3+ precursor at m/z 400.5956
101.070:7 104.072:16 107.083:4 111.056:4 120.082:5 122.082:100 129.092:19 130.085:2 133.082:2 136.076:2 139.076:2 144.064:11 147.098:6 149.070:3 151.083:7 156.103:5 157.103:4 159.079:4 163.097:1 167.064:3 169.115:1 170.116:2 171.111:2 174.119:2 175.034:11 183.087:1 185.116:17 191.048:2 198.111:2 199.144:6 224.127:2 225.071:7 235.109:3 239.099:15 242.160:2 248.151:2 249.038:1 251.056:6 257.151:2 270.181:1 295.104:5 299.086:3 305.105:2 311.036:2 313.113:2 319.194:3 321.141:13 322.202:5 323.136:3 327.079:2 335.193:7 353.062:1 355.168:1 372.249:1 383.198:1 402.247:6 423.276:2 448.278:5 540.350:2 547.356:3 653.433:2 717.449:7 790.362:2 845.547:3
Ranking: {"GAILKGIVISTK": "very likely"}
Mods: none; Formula: C55H102N14O15; Calculated monoisotopic mass: 1198.7649 Da; Mass error: +0.1 ppm; Intensity explained: 12%; Cleavages seen: 6 of 11; Measured neutral mass: 1198.765 Da; Order taken from the database: G1-L4, S10-K12
Fragment ions: 101.070 -> a2; 111.056 -> b2-18; 130.085 -> y1-17; 322.202 -> y6-17^2+; 335.193 -> y3; 423.276 -> y8^2+; 448.278 -> y4; 540.350 -> b6; 653.433 -> b7; 717.449 -> y7; 845.547 -> y8

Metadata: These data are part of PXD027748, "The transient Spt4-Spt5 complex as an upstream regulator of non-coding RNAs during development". Taxon: Paramecium tetraurelia. Conditions of this sample: material: whole-cell extract; time: beginning of sexual cycle (meiosis); medium: WGP medium, then starved; extract: anti-FLAG immunoprecipitate. The protein sample was treated with trypsin for digestion. Instrument of acquisition: Q Exactive.